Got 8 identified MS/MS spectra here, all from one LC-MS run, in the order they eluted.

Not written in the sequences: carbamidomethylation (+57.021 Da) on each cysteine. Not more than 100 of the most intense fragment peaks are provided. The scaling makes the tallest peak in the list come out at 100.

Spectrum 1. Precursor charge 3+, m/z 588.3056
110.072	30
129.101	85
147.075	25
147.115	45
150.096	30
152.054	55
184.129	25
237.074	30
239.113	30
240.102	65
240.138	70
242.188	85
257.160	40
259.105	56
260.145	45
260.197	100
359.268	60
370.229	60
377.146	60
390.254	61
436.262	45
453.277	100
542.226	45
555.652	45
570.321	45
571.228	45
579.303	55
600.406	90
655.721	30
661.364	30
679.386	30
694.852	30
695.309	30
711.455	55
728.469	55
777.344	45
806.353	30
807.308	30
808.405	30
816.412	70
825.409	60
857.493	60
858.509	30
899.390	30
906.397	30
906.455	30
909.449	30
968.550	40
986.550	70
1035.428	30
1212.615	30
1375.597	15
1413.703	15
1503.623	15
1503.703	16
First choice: LKQT(ph)PEEEQQLVIK (secure, 99%)
Fragment assignments:
129.101,y1-H2O
147.115,y1
242.188,b2
257.160,internal KQ
260.197,y2
359.268,y3
453.277,b4-H3PO4
555.652,prec-H3PO4+++
600.406,y5
679.386,b6-H3PO4
728.469,y6
777.344,b6
808.405,b7-H3PO4
816.412,y13-H2O++
825.409,y13++
857.493,y7
906.397,b7
968.550,y8-H2O
986.550,y8
1035.428,b8
1503.703,b12

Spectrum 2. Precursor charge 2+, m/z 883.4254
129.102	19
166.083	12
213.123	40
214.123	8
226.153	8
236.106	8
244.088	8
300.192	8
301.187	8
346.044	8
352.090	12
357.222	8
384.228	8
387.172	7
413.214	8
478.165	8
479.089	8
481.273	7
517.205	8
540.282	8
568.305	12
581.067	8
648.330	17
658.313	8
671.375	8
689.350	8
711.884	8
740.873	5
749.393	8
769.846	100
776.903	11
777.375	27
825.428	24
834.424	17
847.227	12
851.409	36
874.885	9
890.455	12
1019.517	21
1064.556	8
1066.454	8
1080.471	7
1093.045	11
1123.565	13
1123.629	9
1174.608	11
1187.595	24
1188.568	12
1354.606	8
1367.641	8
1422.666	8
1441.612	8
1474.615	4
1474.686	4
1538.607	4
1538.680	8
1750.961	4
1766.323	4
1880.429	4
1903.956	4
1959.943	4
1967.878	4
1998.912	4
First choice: VKPSS(ph)PAELESLM(ox)GPK (probable, 90%) or VKPS(ph)SPAELESLM(ox)GPK (outside chance, 10%)
Same sequence; the site is what is uncertain.
Fragment assignments under the best match:
129.102,y1-H2O
226.153,y2-H2O
301.187,y3
352.090,internal PSS(ph)
481.273,b5-H3PO4
648.330,y6
769.846,y14++
777.375,y7
834.424,prec-H3PO4++
890.455,y8
1019.517,y9
1187.595,y11
1354.606,y12
1441.612,y13
1474.686,y14-CH4SO
1538.680,y14

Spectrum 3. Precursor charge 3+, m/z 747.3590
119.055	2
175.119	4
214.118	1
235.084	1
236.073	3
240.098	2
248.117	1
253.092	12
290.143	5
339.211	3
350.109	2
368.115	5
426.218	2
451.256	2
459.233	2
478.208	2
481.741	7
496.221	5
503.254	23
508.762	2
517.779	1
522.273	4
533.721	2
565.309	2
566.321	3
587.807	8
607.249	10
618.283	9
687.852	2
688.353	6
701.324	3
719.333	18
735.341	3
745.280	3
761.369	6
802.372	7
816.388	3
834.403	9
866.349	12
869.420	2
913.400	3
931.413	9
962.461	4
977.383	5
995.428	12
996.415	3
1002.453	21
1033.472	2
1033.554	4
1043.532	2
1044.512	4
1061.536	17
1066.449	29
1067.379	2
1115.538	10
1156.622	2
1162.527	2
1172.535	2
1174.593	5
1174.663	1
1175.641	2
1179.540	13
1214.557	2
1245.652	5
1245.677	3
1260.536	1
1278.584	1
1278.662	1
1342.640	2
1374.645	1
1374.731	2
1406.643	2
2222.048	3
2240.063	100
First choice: DHDKPIQQVIAEM(ox)TDGGVDR (secure, 99%)
Fragment assignments:
175.119,y1
214.118,internal GGV
235.084,b2-H2O
240.098,b4-NH3++
253.092,b2
290.143,y2
350.109,b3-H2O
368.115,b3
478.208,b4-H2O
481.741,b8++
496.221,b4
503.254,y5
522.273,b9-H2O++
533.721,y10++
587.807,b10++
618.283,y6
687.852,b12++
688.353,b6-H2O
701.324,y7-H2O
719.333,y7
761.369,b13++
802.372,y8-CH4SO
816.388,b7-H2O
834.403,b7
869.420,b15++
931.413,y9-CH4SO
962.461,b8
977.383,y9-H2O
995.428,y9
1033.472,b19++
1043.532,b9-H2O
1044.512,b9-NH3
1061.536,b9
1066.449,y10
1156.622,b10-H2O
1162.527,y11-NH3
1179.540,y11
1245.652,b11
1278.584,y12
1406.643,y13
2240.063,prec

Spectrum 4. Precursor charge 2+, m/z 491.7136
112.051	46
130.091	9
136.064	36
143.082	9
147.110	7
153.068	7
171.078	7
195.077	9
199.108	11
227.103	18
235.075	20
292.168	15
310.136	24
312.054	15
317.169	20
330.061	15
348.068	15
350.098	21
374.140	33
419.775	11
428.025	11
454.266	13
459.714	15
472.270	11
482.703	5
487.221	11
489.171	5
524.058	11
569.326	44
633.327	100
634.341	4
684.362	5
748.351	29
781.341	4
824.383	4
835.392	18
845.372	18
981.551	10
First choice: M(ox)SDPEM(ox)IK (secure, 98%)
Fragment assignments:
147.110,y1
171.078,b2-CH4SO
235.075,b2
317.169,y5++
350.098,b3
374.140,internal PEM(ox)
459.714,prec-CH4SO++
482.703,prec-H2O++
487.221,internal PEM(ox)I
569.326,y5-CH4SO
633.327,y5
748.351,y6
835.392,y7

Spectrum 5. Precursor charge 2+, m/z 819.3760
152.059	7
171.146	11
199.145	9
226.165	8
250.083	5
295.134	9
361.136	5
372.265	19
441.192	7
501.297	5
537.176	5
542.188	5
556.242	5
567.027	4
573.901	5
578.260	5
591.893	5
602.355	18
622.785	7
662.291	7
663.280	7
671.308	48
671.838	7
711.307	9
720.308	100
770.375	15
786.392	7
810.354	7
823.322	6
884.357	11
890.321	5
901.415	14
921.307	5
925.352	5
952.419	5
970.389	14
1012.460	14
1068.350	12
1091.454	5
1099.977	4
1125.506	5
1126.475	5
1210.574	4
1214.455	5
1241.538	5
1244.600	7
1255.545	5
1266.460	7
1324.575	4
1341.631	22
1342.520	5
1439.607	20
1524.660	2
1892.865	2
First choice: VVPTNQDS(ph)DTEPKK (probable, 95%)
Fragment assignments:
171.146,a2
199.145,b2
372.265,y3
501.297,y4
602.355,y5
622.785,y11-H3PO4++
671.308,y12-H3PO4++
711.307,y12-H2O++
720.308,y12++
770.375,prec-H3PO4++
786.392,y7-H3PO4
901.415,y8-H3PO4
1244.600,y11-H3PO4
1341.631,y12-H3PO4
1439.607,y12

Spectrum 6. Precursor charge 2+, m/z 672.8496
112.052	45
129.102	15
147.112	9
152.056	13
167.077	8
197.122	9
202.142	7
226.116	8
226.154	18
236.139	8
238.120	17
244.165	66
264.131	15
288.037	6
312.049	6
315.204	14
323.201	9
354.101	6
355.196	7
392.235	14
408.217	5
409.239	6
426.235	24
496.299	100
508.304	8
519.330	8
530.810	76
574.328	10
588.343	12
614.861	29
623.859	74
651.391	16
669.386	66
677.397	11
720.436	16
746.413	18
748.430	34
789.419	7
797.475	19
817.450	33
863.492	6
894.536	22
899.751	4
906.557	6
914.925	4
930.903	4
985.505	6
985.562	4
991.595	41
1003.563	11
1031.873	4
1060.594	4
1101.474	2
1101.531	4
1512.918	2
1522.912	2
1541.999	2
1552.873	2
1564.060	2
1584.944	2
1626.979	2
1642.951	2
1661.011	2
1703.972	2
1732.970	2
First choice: VSS(ph)PPKPVSAAPK (secure, 98%)
Fragment assignments:
129.102,y1-H2O
147.112,y1
226.154,y2-H2O
244.165,y2
315.204,y3
354.101,b3
355.196,internal PVSA
426.235,internal PVSAA
496.299,y10++
519.330,internal PPKPV
530.810,y11-H3PO4++
574.328,y12-H3PO4++
623.859,prec-H3PO4++
651.391,y7-H2O
669.386,y7
797.475,y8
894.536,y9
991.595,y10
1003.563,b11-H3PO4
1060.594,y11-H3PO4
1101.531,b11

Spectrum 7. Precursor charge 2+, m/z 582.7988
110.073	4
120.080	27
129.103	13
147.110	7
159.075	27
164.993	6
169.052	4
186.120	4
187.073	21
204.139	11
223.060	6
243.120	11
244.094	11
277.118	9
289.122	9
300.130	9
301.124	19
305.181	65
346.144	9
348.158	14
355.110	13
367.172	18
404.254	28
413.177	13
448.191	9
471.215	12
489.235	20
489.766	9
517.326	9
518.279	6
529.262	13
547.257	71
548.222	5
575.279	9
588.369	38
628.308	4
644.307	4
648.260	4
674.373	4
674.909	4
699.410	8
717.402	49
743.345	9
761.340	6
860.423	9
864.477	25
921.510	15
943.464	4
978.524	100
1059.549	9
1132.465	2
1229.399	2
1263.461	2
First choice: DAGGFEALVTGK (secure, 99%)
Fragment assignments:
120.080,Imm-F
129.103,y1-H2O
147.110,y1
159.075,a2
187.073,b2
244.094,b3
277.118,internal FE
305.181,y3
404.254,y4
448.191,b5
489.766,y10++
517.326,y5
588.369,y6
648.260,b7
699.410,y7-H2O
717.402,y7
743.345,b8-H2O
761.340,b8
860.423,b9
864.477,y8
921.510,y9
943.464,b10-H2O
978.524,y10

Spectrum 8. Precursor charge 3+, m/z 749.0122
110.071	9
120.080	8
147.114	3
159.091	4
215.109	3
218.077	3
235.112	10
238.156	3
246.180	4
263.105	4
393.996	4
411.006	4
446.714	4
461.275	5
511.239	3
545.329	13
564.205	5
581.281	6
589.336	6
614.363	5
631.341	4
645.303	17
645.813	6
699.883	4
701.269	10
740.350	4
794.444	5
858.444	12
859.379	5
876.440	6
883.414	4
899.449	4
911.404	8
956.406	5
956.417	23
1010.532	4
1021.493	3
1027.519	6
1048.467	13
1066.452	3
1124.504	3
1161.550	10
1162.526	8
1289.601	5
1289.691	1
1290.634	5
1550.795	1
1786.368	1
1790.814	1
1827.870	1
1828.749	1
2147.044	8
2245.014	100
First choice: FDWDHPLHLQPM(ox)S(ph)PTTVK (secure, 99%)
Fragment assignments:
110.071,Imm-H
120.080,Imm-F
147.114,y1
159.091,Imm-W
235.112,a2
246.180,y2
263.105,b2
545.329,y5
564.205,b4
581.281,b9++
614.363,y6-H3PO4
645.303,b10++
701.269,b5
858.444,y8-H3PO4
859.379,y7
883.414,a7
911.404,b7
956.417,y8
1048.467,b8
1066.452,y9-H2O
1161.550,b9
1289.601,b10
2245.014,prec

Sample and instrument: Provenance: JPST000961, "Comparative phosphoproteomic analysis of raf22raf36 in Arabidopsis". Sample organism: Arabidopsis thaliana. Phosphopeptide-enriched protein digests from Arabidopsis plants analysed by LC-MS/MS on a TripleTOF 5600. Digestion protease: trypsin. Instrument = TripleTOF 5600.